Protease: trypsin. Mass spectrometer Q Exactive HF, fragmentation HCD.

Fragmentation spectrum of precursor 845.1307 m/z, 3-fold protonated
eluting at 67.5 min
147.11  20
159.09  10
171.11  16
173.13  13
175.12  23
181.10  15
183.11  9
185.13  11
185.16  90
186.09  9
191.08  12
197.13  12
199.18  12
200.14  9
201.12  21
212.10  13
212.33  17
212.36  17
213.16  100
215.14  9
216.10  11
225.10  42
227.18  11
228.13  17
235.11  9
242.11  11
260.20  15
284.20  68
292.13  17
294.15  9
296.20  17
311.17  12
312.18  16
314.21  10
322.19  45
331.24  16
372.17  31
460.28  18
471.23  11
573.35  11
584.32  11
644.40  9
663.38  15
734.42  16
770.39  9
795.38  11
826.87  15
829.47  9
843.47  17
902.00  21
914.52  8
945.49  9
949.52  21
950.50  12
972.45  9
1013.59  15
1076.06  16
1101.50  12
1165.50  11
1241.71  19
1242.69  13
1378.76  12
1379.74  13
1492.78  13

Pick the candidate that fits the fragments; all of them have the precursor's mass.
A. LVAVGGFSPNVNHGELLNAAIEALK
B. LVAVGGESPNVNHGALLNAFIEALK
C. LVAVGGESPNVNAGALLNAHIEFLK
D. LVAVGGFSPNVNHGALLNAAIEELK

Candidate A, LVAVGGFSPNVNHGELLNAAIEALK. Matched b and y ion counts: 15 for A, 8 for B, 6 for C and 10 for D.

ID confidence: 0.99
Ions assigned: y1 = 147.11; a2 = 185.16; b2 = 213.16; internal-AVG = 228.13; y2 = 260.20; b3 = 284.20; internal-GFS = 292.13; internal-PNV = 311.17; y3-NH3 = 314.21; y3 = 331.24; y4 = 460.28; y5 = 573.35; y6 = 644.40; y8 = 829.47; y17²⁺ = 902.00; b19²⁺ = 945.49; y21²⁺ = 1076.06; y12 = 1241.71; y13 = 1378.76; y14 = 1492.78